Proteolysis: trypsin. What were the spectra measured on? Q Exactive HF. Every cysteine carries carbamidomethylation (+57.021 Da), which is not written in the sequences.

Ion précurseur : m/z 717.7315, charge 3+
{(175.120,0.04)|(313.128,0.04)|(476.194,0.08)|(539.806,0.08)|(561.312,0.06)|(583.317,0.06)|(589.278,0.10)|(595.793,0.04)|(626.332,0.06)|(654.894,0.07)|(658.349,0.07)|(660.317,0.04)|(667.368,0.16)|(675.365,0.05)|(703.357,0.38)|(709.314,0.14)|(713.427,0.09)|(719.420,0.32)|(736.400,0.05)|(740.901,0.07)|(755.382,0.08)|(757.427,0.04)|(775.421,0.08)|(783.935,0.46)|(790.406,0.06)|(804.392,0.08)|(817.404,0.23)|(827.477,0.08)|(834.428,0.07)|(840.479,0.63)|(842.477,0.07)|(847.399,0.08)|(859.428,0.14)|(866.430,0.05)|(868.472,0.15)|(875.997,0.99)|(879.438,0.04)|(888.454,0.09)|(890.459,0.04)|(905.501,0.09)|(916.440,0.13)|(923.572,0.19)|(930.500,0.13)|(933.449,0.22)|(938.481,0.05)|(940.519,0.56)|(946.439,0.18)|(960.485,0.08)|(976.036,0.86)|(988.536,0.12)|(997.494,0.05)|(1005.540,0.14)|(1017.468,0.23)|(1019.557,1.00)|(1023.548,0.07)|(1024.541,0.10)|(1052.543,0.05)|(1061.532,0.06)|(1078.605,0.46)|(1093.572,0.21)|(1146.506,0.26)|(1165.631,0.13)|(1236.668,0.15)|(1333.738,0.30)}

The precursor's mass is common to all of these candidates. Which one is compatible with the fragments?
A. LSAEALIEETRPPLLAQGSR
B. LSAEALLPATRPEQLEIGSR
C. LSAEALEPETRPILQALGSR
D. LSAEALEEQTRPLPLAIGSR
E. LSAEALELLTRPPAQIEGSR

LSAEALEEQTRPLPLAIGSR, choice D. Series b and y, matched ions: 7 for A, 8 for B, 8 for C, 11 for D and 8 for E.

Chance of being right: 99%
Matched peaks:
mz,ion
1019.557,y19 2+
875.997,y16 2+
976.036,y18 2+
840.479,y15 2+
940.519,y17 2+
783.935,y14 2+
719.420,y13 2+
923.572,y9
713.427,y7
775.421,y14-NH3 2+
654.894,y12 2+
175.120,y1